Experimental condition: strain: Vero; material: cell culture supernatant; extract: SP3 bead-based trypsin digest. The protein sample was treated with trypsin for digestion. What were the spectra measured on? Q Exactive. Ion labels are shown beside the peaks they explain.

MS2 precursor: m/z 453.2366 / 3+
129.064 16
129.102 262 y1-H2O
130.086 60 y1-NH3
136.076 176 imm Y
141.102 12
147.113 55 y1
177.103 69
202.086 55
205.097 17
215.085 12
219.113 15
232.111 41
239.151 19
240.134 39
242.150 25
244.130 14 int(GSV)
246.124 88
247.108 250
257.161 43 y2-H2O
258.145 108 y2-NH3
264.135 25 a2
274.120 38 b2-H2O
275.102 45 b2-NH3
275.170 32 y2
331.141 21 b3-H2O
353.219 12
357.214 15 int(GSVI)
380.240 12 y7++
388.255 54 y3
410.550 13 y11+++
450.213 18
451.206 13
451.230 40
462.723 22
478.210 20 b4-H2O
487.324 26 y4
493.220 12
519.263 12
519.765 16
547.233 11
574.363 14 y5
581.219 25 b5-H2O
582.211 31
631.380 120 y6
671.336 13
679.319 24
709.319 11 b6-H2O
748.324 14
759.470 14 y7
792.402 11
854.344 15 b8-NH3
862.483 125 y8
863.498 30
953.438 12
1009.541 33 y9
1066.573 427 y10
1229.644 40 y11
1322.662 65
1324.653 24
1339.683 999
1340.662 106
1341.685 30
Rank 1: QYGFCKGSVIQK
Reliability: 99%
Chemical formula: C61H96N16O17S; Explained intensity: 46%; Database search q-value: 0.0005; Protein match: Alpha-2-HS-glycoprotein (AHSG, P12763); Position in protein: 226-237